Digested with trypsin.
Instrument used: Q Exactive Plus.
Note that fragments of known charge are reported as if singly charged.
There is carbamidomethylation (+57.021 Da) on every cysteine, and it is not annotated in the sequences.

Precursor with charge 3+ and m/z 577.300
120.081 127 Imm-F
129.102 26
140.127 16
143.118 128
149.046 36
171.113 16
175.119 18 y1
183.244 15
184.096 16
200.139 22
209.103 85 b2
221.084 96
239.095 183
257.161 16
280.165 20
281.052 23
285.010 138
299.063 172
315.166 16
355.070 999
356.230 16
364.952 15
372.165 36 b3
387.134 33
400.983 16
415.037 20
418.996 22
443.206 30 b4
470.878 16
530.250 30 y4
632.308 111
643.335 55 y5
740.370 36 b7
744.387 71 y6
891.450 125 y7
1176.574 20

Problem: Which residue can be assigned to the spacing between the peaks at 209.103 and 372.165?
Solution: A difference of 163.062 is observed; it matches tyrosine (Y), residue mass 163.063.

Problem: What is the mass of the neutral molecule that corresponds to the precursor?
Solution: 1728.878 Da, i.e. (m/z − 1.00728) × 3.

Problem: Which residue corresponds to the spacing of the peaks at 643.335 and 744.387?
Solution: The observed gap, 101.052, agrees with the residue mass of threonine (T), 101.048.

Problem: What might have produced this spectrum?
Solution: AHYAPSLVFTISHMR (confidence 0.99)